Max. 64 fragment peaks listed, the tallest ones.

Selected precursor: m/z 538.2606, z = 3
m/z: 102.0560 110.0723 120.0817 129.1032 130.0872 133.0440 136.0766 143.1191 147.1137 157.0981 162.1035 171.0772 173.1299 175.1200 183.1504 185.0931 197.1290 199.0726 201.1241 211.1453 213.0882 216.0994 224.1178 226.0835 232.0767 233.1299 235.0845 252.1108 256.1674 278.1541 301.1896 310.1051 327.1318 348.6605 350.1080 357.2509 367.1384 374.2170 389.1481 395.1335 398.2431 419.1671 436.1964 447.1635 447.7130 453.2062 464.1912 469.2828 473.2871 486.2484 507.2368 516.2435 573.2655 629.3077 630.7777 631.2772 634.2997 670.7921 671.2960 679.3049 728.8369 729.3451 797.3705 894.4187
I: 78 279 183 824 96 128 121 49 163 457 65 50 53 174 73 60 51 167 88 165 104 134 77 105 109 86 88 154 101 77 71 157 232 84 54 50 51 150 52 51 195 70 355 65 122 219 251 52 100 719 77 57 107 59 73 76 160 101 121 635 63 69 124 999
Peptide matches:
  GVVPDN[Deamidated]HPYC[Carbamidomethyl]VGAAR | 99%
Modified residues: deamidation on N6 and carbamidomethylation on C10
Formula: C69H105N21O22S
Monoisotopic mass: 1611.7464 Da
Cleavages seen: 7 of 14
Taxon: Homo sapiens
Precursor neutral mass: 1611.760 Da
Residues the ladder does not order: G1-V2, N6-C10, G12-A14
Peak identities: y1 +R 175.1200, y4 +GAA 374.2170, y5 +V 473.2871, y10^2+ 573.2655, y11^2+ +D 630.7777, y12^2+ +P 679.3049, y12^3+ 453.2062, y13^2+ +V 728.8369, b2 +GV 157.0981, b3 +V 256.1674, y9-17^2+ 507.2368, y12-17^2+ 670.7921, a2 129.1032, imm(H) 110.0723, imm(C(cam)) 133.0440, imm(Y) 136.0766, y11^2+ isotope 631.2772, y12-17^2+ isotope 671.2960, y13^2+ isotope 729.3451

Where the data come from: Origin (species): Homo sapiens. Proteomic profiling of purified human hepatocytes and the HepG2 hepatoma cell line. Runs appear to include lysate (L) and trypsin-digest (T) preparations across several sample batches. Sample details: method: Q Exactive, LC-MS/MS. Enzyme used for proteolysis: trypsin. Which fragmentation method? HCD.